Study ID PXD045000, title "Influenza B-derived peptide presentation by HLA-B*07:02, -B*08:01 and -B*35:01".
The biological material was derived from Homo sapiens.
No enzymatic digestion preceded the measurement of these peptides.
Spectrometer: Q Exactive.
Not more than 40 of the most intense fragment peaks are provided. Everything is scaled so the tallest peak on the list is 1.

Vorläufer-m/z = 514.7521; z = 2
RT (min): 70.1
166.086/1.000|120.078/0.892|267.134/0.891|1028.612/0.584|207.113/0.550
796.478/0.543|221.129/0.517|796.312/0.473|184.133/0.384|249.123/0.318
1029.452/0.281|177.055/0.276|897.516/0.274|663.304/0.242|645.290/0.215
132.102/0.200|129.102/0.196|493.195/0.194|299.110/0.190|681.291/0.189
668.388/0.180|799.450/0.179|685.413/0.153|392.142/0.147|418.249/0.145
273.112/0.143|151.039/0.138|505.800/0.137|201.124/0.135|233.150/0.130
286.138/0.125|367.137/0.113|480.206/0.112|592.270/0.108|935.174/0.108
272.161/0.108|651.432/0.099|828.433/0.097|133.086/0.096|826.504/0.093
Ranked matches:
1) TFEDVAVTF [near certain]
PTMs: none
Molecular formula: C48H69N9O16
Calculated mass: 1027.4862 Da
Cleavages seen: 6 of 8
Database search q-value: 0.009
Order not shown by the fragments: T1-F2, E3-D4
Fragment annotation:
166.086 y(1)+
221.129 a(2)+
249.123 b(2)+
267.134 y(2)+
272.161 int(AVT)
286.138 int(DVA)
493.195 b(4)+
592.270 b(5)+
645.290 b(6)-H2O+
663.304 b(6)+